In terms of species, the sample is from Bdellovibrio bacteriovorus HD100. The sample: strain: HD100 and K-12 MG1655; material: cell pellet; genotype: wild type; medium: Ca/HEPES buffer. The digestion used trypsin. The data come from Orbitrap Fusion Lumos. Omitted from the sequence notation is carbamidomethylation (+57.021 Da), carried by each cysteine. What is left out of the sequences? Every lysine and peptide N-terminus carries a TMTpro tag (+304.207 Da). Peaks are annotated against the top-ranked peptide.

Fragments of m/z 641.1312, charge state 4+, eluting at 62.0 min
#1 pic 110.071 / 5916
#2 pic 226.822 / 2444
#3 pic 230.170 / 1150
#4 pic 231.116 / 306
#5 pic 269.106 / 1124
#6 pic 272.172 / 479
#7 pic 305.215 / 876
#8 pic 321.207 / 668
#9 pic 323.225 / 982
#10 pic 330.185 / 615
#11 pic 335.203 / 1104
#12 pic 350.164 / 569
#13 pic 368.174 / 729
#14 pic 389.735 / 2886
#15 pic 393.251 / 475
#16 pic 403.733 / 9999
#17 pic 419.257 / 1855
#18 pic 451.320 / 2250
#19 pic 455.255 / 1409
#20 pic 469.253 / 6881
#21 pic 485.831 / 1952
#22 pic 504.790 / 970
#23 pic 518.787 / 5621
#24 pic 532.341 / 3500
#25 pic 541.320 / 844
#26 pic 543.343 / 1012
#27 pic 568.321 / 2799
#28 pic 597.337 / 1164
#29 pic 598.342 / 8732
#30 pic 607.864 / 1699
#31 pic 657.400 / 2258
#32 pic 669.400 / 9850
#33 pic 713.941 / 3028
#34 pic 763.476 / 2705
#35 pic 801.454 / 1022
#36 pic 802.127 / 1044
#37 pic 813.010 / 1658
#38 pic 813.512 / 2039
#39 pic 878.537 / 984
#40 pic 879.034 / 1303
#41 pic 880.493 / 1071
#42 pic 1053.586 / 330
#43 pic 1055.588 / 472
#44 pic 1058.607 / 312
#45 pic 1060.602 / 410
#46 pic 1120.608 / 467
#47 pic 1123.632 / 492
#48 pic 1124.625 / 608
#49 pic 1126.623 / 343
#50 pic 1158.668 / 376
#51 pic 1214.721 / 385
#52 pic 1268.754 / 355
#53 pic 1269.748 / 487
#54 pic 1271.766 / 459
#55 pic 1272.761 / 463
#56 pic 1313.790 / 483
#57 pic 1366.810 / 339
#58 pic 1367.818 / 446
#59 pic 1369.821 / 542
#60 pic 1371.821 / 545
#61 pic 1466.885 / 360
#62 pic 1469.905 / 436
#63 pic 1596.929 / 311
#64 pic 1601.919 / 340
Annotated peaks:
451.320	y1
485.831	y3 2+
543.343	y4 2+
1214.721	y5
607.864	y5 2+
1313.790	y6
657.400	y6 2+
713.941	y7 2+
763.476	y8 2+
813.010	y9 2+
878.537	y10 2+
419.257	b1
532.341	b2
669.400	b3
335.203	b3 2+
403.733	b4 2+
469.253	b5 2+
518.787	b6 2+
568.321	b7 2+
231.116	internal MV
269.106	internal HM
330.185	internal MVV
368.174	internal HMV
110.071	imm. H
305.215	whole tag
813.512	y9 2+ M+1
879.034	y10 2+ M+1
Proposed sequence: NLHHMVVIVEDSKK (99%)
Precursor error: -0.9 ppm
Backbone bonds with an ion: 12 of 13
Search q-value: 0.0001
Organism: Bdellovibrio bacteriovorus
Precursor neutral mass: 2560.496 Da